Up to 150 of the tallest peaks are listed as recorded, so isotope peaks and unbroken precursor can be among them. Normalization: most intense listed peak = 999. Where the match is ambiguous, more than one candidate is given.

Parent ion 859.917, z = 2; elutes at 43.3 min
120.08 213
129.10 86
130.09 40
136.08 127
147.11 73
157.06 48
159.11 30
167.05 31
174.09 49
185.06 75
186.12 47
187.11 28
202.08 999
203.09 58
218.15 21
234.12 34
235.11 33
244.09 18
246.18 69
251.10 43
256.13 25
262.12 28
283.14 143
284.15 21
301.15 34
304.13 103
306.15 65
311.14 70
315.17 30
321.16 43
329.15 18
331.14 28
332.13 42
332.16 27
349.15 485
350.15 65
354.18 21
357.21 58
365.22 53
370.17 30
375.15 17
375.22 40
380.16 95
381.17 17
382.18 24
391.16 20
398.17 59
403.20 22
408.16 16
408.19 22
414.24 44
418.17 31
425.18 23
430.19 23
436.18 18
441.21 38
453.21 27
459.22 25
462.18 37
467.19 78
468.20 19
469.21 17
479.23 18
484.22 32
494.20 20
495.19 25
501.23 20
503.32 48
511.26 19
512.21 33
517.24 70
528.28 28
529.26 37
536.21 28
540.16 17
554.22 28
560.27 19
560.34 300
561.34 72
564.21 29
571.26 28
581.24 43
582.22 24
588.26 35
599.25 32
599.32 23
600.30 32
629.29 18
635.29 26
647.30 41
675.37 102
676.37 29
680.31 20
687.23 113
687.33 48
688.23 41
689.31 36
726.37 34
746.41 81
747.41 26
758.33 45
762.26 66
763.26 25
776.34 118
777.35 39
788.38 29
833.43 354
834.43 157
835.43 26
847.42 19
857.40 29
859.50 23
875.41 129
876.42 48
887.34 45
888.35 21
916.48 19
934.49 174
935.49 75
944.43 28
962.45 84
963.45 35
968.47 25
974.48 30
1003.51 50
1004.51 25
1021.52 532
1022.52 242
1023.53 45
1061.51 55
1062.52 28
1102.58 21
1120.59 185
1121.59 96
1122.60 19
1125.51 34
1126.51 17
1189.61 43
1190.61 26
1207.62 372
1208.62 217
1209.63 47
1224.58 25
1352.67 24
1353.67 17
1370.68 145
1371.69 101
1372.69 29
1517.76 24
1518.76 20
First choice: SNFYSVSTSADGKEVK
Probability correct: 0.99
Mods: none | Chemical formula: C74H115N19O28 | Calculated mass: 1717.8159 Da | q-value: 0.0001 | Precursor neutral mass: 1717.819 Da | Residues the ladder does not order: S1-N2, T8-S9
Labelled peaks: 120.08 [imm. F] | 129.10 [y1-H2O] | 130.09 [y1-NH3] | 136.08 [imm. Y] | 147.11 [y1] | 159.11 [int. SV-CO] | 174.09 [a2] | 185.06 [b2-NH3] | 186.12 [int. GK] | 187.11 [int. SV] | 202.08 [b2] | 203.09 [b2+i] | 234.12 [int. NF-CO] | 244.09 [int. ADG] | 246.18 [y2] | 251.10 [int. YS] | 262.12 [int. NF] | 283.14 [int. FY-CO] | 284.15 [int. FY-CO+i] | 301.15 [int. DGK] | 311.14 [int. FY] | 315.17 [int. GKE] | 321.16 [a3] | 331.14 [b3-H2O] | 332.13 [b3-NH3] | 349.15 [b3] | 350.15 [b3+i] | 357.21 [y3-H2O] | 375.15 [int. TSAD] | 375.22 [y3] | 380.16 [int. FYS-H2O] | 381.17 [int. FYS-H2O+i] | 398.17 [int. FYS] | 414.24 [int. GKEV] | 425.18 [int. NFY] | 430.19 [int. DGKE] | 484.22 [a4] | 494.20 [b4-H2O] | 495.19 [b4-NH3] | 503.32 [y4] | 511.26 [y10^2] | 512.21 [b4] | 560.34 [y5] | 561.34 [y5+i] | 571.26 [a5] | 581.24 [b5-H2O] | 582.22 [b5-NH3] | 599.25 [b5] | 675.37 [y6] | 676.37 [y6+i] | 680.31 [b6-H2O] | 746.41 [y7] | 747.41 [y7+i] | 916.48 [y9-H2O] | 934.49 [y9] | 935.49 [y9+i] | 1003.51 [y10-H2O] | 1004.51 [y10-H2O+i] | 1021.52 [y10] | 1022.52 [y10+i] | 1023.53 [y10+2i] | 1102.58 [y11-H2O] | 1120.59 [y11] | 1121.59 [y11+i] | 1122.60 [y11+2i] | 1189.61 [y12-H2O] | 1190.61 [y12-H2O+i] | 1207.62 [y12] | 1208.62 [y12+i] | 1209.63 [y12+2i] | 1352.67 [y13-H2O] | 1353.67 [y13-H2O+i] | 1370.68 [y13] | 1371.69 [y13+i] | 1372.69 [y13+2i] | 1517.76 [y14] | 1518.76 [y14+i]

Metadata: The protease used was trypsin. Mass spectrometer: Orbitrap Fusion Lumos. Fragmentation method: HCD.